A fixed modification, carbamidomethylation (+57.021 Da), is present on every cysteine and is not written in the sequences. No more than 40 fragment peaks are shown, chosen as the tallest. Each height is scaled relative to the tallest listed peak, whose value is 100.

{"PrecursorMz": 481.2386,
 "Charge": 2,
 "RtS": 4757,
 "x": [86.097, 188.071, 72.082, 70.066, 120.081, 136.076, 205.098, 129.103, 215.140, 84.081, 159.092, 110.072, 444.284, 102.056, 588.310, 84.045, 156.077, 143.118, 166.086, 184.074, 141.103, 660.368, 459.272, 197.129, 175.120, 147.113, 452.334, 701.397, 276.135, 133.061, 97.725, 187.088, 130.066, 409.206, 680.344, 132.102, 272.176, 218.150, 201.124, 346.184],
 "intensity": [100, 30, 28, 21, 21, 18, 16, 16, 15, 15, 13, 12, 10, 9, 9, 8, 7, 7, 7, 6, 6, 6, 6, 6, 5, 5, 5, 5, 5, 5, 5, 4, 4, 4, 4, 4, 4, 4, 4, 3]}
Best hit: no peptide assigned

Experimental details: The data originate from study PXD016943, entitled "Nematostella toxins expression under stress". organism=Nematostella vectensis. Sample details: material: whole polyps (3 females pooled); strain: North Carolina population; treatment: control (20 °C, normal conditions). Protease for the digest: trypsin. The peptide ions were fragmented by HCD; the mass spectrometer was Q Exactive.